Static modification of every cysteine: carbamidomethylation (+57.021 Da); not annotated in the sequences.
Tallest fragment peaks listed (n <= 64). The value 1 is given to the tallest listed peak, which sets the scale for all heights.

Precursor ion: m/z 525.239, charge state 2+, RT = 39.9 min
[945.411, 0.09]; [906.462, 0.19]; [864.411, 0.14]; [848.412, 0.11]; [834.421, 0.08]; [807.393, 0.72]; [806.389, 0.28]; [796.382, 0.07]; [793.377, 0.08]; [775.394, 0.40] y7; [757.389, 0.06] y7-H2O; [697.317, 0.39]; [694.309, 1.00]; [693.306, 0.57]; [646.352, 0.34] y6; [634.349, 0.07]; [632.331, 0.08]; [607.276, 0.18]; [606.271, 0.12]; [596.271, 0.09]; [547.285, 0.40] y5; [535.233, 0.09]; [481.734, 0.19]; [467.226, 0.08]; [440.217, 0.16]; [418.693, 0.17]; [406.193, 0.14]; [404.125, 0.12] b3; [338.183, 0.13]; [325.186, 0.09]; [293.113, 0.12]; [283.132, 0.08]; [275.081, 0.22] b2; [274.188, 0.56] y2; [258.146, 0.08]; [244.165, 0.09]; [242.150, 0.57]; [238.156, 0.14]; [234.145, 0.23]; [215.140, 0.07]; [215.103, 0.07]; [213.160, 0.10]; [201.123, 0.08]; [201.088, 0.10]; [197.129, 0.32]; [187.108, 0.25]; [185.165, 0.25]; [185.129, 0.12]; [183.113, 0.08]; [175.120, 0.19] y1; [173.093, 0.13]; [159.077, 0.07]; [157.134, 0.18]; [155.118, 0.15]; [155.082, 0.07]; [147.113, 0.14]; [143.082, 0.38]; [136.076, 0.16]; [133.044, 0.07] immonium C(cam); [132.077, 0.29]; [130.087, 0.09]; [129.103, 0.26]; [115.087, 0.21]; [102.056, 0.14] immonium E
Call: NCEVSADVR
Est. probability: 99%
Close rivals: nothing close
Modified residues: only the fixed ones
Chemical formula: C40H68N14O17S
Bonds covered: 5 of 8
Source protein: Large ribosomal subunit protein mL53 (MRPL53, A0A1D5PKK3)
Location: 47-55
Protein's organism: Gallus gallus
Order not shown by the fragments: N1-C2, S5-D7
Another precursor seems to contribute: AAVISAEGDSK (2+), giving b2 (143.082); y1 (147.113); y2 (234.145); b3 (242.150); y4 (406.193); y5 (535.233); y6 (606.271); y7 (693.306); y8 (806.389)

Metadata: The sample: organism: Gallus gallus; fraction: high-pH fraction 7. Enzyme used for proteolysis: trypsin. The spectra come from Q Exactive, and fragmentation was by HCD.